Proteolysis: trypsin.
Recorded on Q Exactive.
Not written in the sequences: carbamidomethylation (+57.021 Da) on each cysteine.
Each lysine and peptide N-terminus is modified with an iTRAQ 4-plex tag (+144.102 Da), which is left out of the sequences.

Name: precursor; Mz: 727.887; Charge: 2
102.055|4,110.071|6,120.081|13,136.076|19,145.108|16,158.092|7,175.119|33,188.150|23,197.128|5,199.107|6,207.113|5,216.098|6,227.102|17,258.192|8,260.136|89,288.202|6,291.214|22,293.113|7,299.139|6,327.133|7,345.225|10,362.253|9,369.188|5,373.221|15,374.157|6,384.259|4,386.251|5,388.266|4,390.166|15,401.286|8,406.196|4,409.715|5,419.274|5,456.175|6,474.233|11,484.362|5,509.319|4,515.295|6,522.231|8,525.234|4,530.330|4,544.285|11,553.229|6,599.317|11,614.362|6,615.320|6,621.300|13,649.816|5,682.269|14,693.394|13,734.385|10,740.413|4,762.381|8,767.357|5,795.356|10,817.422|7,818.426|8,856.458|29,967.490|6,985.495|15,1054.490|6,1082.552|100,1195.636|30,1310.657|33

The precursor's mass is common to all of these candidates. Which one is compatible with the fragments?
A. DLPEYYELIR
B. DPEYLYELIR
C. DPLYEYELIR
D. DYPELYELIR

Option A: DLPEYYELIR.

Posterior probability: 0.99
Interpreted peaks:
| m/z | ion |
|---|---|
| 102.055 | immonium E |
| 136.076 | immonium Y |
| 145.108 | cleaved tag |
| 158.092 | y1-NH3 |
| 175.119 | y1 |
| 199.107 | internal PE-CO |
| 227.102 | internal PE |
| 260.136 | b1 |
| 288.202 | y2 |
| 293.113 | internal EY |
| 299.139 | internal YY-CO |
| 327.133 | internal YY |
| 345.225 | a2 |
| 373.221 | b2 |
| 384.259 | y3-NH3 |
| 390.166 | internal PEY |
| 401.286 | y3 |
| 406.196 | internal YEL |
| 456.175 | internal EYY |
| 530.330 | y4 |
| 553.229 | internal PEYY |
| 599.317 | b4 |
| 682.269 | internal PEYYE |
| 693.394 | y5 |
| 734.385 | a5 |
| 762.381 | b5 |
| 795.356 | internal PEYYEL |
| 856.458 | y6 |
| 967.490 | y7-H2O |
| 985.495 | y7 |
| 1054.490 | b7 |
| 1082.552 | y8 |
| 1195.636 | y9 |